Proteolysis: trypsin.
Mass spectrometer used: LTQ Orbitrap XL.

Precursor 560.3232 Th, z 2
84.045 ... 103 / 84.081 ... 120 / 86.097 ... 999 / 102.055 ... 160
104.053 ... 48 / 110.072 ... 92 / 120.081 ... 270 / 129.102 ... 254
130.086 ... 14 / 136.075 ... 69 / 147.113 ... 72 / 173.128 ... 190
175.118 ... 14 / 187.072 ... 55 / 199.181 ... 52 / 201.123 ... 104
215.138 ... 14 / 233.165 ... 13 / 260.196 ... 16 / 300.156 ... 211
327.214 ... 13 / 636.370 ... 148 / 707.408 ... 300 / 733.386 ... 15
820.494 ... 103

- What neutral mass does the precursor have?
  The expression (m/z − 1.00728) × 2 evaluates to 1118.632 Da.

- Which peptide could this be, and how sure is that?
  1. ADLLAGFATLK - 0.99

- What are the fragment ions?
  147.113 (y1); 260.196 (y2); 636.370 (y6); 707.408 (y7); 820.494 (y8); 187.072 (b2); 300.156 (b3); 129.102 (y1-H2O); 130.086 (y1-NH3); 215.138 (internal TL); 84.081 (immonium K-NH3); 86.097 (immonium L/I); 120.081 (immonium F)

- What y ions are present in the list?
  y1, y2, y6, y7 and y8.